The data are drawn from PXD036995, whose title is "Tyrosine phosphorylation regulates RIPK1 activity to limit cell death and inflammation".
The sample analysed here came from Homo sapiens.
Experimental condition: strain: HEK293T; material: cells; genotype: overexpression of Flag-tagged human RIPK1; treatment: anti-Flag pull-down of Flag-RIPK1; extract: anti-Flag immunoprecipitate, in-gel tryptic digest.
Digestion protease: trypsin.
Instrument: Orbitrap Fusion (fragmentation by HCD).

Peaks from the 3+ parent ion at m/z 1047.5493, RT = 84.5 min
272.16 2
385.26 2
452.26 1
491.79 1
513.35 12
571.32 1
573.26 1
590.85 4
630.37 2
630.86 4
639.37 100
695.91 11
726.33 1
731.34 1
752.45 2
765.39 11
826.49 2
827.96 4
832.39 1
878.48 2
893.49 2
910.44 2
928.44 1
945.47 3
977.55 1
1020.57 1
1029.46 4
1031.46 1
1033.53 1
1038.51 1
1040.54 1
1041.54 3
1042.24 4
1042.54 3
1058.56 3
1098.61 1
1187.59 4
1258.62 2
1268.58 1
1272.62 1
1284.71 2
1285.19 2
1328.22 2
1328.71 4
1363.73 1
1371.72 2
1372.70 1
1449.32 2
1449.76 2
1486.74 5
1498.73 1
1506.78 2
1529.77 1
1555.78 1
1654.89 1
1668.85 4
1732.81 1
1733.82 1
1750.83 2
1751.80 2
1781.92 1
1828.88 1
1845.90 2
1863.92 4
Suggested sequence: KDGNASGTTLLEALDC(triox)ILPPTRPTDKPLR
ID confidence: good
Formula: C133H226N38O47S
Error: +2.5 ppm
Intensity explained: 77%
Backbone bonds with an ion: 20 of 28
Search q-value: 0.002
Stretches of unproven order: D2-N4, G7-T8, P20-T21, P23-D25, P27-R29
Peak annotations: y11++ (639.37), y4 (513.35), y12++ (695.91), b15 (1486.74), b18 (1863.92), y11-NH3++ (630.86), y10++ (590.85), y14++ (827.96), b12 (1187.59), b11 (1058.56), b10 (945.47), p-H2O+++ (1041.54), y7 (826.49), y3 (385.26), y28++ (1506.78), b18-H2O (1845.90), y13++ (752.45), b17 (1750.83), b14 (1371.72), y24++ (1328.22), y11-H2O++ (630.37), b13 (1258.62), y23++ (1284.71), b17-NH3 (1733.82), y8++ (491.79), y17++ (977.55), b10-NH3 (928.44), y18-NH3++ (1033.53), y25++ (1363.73), b8 (731.34), y19++ (1098.61), int PPTR (452.26), b17-H2O (1732.81), y14 (1654.89), b9 (832.39), b11-H2O (1040.54), b6 (573.26)